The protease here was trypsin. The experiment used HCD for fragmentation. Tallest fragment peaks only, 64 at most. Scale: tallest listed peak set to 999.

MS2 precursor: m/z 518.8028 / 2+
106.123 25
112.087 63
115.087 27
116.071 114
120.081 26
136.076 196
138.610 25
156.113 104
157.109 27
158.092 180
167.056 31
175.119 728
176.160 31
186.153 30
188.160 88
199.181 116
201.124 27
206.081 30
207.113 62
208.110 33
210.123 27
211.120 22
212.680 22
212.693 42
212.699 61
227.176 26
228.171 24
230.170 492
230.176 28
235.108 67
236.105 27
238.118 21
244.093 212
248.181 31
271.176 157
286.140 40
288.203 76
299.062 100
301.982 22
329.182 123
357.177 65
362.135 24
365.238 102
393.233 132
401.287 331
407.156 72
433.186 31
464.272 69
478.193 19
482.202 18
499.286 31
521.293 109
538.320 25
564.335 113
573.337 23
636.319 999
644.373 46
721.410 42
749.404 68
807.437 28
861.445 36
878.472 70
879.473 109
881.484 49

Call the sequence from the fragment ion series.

Taking the precursor at m/z 518.8028 with its charge of 2+, we get a neutral mass of 1035.591 Da.

The y series goes from the C-terminus, and its starting value is water plus a proton (19.018):
y1 175.119: +156.101 = R
y2 288.203: +113.084 = L/I
y3 401.287: +113.084 = L/I
y5 573.337: +172.050 = maybe D + G; order not shown
y6 644.373: +71.036 = A
What is left from the last y ion to MH+: 392.23 = Y with the terminal +229.16

b ladder from the N-terminus, baseline proton = 1.007:
b1 393.233: +392.226 = Y with the terminal +229.16
b2 464.272: +71.039 = A
b3 521.293: +57.021 = G
b4 636.319: +115.026 = D
b5 749.404: +113.085 = L/I
Taking water and the last b ion from MH+ leaves 269.18 = maybe L/I + R; order not shown

(tmt)-YAGDIIR is the matched peptide, and its calculated mass is 1035.592 Da. The ladders do not distinguish L from I.

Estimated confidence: very high, 99%
Interpreted peaks: 175.12 (y1); 288.20 (y2); 401.29 (y3); 573.34 (y5); 644.37 (y6); 393.23 (b1); 464.27 (b2); 521.29 (b3); 636.32 (b4); 749.40 (b5); 157.11 (y1-H2O); 158.09 (y1-NH3); 271.18 (y2-NH3); 499.29 (y4-NH3); 365.24 (a1); 721.41 (a5); 199.18 (internal-II-CO); 227.18 (internal-II); 244.09 (internal-AGD); 286.14 (internal-GDI); 357.18 (internal-AGDI); 112.09 (imm. R-NH3); 136.08 (imm. Y); 230.17 (intact tag)